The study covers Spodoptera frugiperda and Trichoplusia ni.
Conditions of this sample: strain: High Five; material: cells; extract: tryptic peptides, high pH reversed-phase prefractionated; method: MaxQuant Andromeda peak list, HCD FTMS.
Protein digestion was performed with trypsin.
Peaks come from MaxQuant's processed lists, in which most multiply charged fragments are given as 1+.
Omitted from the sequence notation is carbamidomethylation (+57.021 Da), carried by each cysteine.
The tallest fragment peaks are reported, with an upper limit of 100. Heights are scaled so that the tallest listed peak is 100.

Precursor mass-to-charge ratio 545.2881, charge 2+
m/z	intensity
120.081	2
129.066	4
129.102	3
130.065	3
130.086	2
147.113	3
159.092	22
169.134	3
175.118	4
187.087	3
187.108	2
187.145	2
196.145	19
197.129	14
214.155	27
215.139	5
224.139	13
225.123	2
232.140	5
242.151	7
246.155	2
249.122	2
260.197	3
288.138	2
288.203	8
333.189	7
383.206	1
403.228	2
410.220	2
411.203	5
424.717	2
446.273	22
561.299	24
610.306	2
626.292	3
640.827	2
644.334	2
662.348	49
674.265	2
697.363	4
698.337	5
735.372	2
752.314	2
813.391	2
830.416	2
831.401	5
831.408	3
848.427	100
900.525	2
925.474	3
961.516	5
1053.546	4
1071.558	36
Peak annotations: y1 +R at 175.118, y2 +G at 232.140, y3 +T at 333.189, y4 +L at 446.273, y5 +D at 561.299, y6 +T at 662.348, y7 +W at 848.427, y7 2+ at 424.717, y8 +I at 961.516, b2 +QI at 242.151, y6-H2O at 644.334, y7-H2O at 830.416, y7-NH3 at 831.401, b2-H2O at 224.139, b2-NH3 at 225.123, b3-H2O at 410.220, b3-NH3 at 411.203, b5-H2O at 626.292, a2 at 214.155, LT-CO internal at 187.145, LT-H2O internal at 197.129, LT internal at 215.139, imm(W) at 159.092
Rank 1: QIWTDLTGR
Conf.: firm
Next best: nothing close
PTMs: none | Mass error: +0.2 ppm | Order taken from the database: none